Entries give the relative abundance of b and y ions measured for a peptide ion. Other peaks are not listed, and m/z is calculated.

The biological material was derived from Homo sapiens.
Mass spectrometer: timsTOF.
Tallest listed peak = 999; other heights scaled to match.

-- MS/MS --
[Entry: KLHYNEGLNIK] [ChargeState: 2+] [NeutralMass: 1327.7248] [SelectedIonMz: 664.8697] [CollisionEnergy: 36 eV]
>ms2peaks
260.197,"999" y2
787.431,"445" y7
656.352,"434" b5
842.416,"391" b7
542.309,"380" b4
950.494,"364" y8
374.240,"320" y3
673.388,"315" y6
379.245,"293" b3
1087.553,"250" y9
1182.627,"212" b10
1069.542,"201" b9
785.394,"60" b6
544.345,"49" y5
955.500,"49" b8

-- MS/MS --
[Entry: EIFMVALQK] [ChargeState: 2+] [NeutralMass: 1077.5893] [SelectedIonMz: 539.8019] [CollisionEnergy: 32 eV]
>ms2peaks
691.348,"999" b6
689.401,"883" y6
390.202,"784" b3
459.293,"694" y4
620.311,"636" b5
558.361,"495" y5
388.255,"454" y3
836.470,"355" y7

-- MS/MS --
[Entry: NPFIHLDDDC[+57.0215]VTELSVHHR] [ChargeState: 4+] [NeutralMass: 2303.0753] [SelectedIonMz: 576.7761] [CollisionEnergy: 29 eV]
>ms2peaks
489.759,"999" y8++
748.421,"649" y6
877.464,"637" y7
548.305,"562" y4
714.317,"518" b12++
916.921,"506" y15++
439.236,"468" y7++
635.337,"437" y5
791.849,"418" y13++
449.237,"406" y3
539.294,"393" y9++
619.309,"393" y10++
973.463,"368" y16++
978.512,"356" y8

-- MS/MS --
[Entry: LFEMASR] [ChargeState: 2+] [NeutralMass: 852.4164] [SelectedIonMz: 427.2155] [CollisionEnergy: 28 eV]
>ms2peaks
593.271,"999" y5
464.229,"465" y4
740.340,"460" y6
261.160,"308" b2
262.151,"294" y2
592.280,"146" b5
333.188,"100" y3
390.202,"26" b3

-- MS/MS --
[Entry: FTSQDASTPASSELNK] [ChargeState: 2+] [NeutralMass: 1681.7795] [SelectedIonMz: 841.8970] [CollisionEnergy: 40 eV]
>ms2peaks
845.436,"999" y8
464.214,"571" b4
1104.553,"478" y11
1219.580,"457" y12
677.346,"435" y6
249.123,"428" b2
650.278,"421" b6
503.282,"414" y4
838.358,"414" b8
1033.516,"378" y10
590.314,"364" y5
374.240,"357" y3
579.241,"342" b5
737.310,"314" b7
748.384,"300" y7
946.484,"150" y9
1434.671,"78" y14

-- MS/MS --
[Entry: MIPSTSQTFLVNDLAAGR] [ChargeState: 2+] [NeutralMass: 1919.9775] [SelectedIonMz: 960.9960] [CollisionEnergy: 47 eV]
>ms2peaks
374.215,"999" y4
602.326,"889" y6
716.369,"749" y7
1304.696,"659" y12
815.437,"619" y8
429.217,"549" b4
928.521,"529" y9

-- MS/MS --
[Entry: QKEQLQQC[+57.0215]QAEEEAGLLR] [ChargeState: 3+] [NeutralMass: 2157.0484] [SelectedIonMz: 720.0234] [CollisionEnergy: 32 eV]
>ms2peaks
586.280,"999" b9++
627.346,"917" b5
886.933,"908" y15++
401.287,"899" y3
514.262,"745" b4
621.798,"627" b10++
987.511,"563" y9
458.309,"518" y4
883.463,"500" b7
916.473,"463" y8
1275.600,"418" y11
529.346,"409" y5
658.388,"272" y6
1171.552,"200" b9
638.304,"191" y11++

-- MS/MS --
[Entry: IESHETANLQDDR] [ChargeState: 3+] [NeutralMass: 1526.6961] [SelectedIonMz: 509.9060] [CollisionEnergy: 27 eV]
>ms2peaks
290.146,"999" y2
697.315,"747" b6
405.173,"668" y3
533.231,"568" y4
768.352,"568" b7
467.225,"496" b4
596.267,"481" b5
646.315,"467" y5
760.358,"316" y6
707.813,"309" y12++
882.395,"79" b8

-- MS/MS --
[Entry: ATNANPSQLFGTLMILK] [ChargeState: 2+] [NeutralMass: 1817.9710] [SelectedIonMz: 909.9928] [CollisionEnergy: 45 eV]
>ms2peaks
775.475,"999" y7
569.268,"883" b6
718.453,"883" y6
617.405,"793" y5
358.172,"627" b4
472.215,"561" b5
897.442,"512" b9
287.135,"487" b3
656.300,"479" b7
1347.771,"479" y12
504.321,"446" y4
1035.627,"388" y9
784.358,"371" b8
1250.718,"355" y11
922.543,"264" y8
1461.813,"149" y13

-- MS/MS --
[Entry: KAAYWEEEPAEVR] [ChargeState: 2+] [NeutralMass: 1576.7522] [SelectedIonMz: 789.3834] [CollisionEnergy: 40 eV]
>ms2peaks
620.319,"999" b5
434.240,"624" b4
1307.590,"573" y10
878.404,"463" b7
700.362,"345" y6
1007.447,"323" b8
829.405,"169" y7
571.320,"81" y5

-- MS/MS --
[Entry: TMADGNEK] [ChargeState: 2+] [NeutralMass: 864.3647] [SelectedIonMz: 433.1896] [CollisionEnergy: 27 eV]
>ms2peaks
633.284,"999" y6
447.220,"331" y4
764.324,"279" y7
419.159,"272" b4
562.247,"246" y5
390.198,"131" y3

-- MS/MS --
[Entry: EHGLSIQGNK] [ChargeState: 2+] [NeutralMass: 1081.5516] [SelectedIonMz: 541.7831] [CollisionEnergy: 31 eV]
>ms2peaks
318.177,"999" y3
524.246,"734" b5
446.236,"591" y4
936.453,"423" b9
437.214,"403" b4
816.457,"352" y8
267.109,"316" b2
646.352,"275" y6
765.389,"240" b7
822.410,"219" b8
559.320,"133" y5
324.130,"102" b3